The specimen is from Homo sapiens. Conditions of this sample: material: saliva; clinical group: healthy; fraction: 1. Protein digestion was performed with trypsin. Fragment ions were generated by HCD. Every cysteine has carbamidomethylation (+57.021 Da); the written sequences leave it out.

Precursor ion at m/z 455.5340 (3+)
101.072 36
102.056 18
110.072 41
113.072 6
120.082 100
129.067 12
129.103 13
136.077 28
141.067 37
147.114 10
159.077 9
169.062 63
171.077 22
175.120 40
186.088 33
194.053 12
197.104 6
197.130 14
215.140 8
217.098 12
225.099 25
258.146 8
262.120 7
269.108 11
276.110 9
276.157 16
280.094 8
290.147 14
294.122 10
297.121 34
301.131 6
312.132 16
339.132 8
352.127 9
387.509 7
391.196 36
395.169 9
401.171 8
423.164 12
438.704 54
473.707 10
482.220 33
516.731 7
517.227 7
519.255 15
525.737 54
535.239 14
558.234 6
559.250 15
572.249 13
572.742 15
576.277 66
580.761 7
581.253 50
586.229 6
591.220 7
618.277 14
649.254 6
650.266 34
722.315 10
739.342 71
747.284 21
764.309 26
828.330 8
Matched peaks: 739.34 y6 | 576.28 y5 | 169.06 b2-H2O | 525.74 y9++ | 438.70 y7++ | 581.25 y10-NH3++ | 110.07 H immonium | 175.12 y1 | 101.07 Q immonium | 391.20 y3 | 297.12 b3-H2O | 482.22 y8++ | 186.09 int. GQ | 136.08 Y immonium | 225.10 int. SH | 102.06 a1 | 312.13 int. SSH | 519.26 y4 | 559.25 y5-NH3 | 618.28 y11++ | 290.15 y2 | 294.12 int. SSH-H2O | 473.71 y8-NH3++ | 722.32 y6-NH3 | 395.17 b7++ | 159.08 a2 | 828.33 b8-H2O | 517.23 y9-NH3++ | 580.76 y10-H2O++ | 516.73 y9-H2O++ | 301.13 int. HY | 197.10 int. SH-CO
What it could be:
- Q[+0.9840]GQSSHYGQTDR (0.75)
- QGQ[+0.9840]SSHYGQTDR (0.25)
Positional isomers that this scan does not fully resolve.
Protein match: Repetin (RPTN, Q6XPR3)
Species: Homo sapiens
Observed mass: 1363.580 Da